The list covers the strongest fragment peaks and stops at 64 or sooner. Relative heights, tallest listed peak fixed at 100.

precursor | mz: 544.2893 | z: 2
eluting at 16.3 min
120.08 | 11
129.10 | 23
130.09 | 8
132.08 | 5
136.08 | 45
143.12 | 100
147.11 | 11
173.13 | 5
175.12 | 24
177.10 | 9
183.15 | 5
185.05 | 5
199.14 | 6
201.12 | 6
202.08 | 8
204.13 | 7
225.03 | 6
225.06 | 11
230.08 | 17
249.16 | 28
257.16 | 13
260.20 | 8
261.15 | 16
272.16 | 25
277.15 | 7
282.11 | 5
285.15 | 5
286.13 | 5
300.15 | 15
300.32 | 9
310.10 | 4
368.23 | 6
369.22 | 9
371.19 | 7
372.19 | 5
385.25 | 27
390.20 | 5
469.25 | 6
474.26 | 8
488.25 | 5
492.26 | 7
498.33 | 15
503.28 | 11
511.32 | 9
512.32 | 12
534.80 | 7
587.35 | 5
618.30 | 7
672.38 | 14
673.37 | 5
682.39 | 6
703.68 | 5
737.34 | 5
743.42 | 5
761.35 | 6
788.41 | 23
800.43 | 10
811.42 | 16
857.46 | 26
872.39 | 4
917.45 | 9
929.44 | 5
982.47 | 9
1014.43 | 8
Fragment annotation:
y1+ +K	147.11
y2+ +N	261.15
y3+ +E	390.20
y4+ +L	503.28
y5+ +D	618.30
y7+ +AV	788.41
y8+ +E	917.45
b2+ +(+57.02)-IE	300.15
b3+ +A	371.19
y1-H2O+	129.10
y1-NH3+	130.09
y3-H2O+	372.19
a1+	143.12
a2+	272.16
int. AVD	286.13
Assignment: (+57.02)-IEAVDLENK
Confidence: 0.80
Also possible: IE(+57.02)AVDLENK (prob. 0.05); something else (prob. 0.15)
Precursor neutral mass: 1086.564 Da

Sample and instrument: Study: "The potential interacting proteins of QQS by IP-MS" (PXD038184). Species: Arabidopsis thaliana. Sample details: material: anthers; time: flower stage 12-15; extract: immunoprecipitate. Enzyme: trypsin. Acquisition details: instrument LTQ, fragmentation HCD.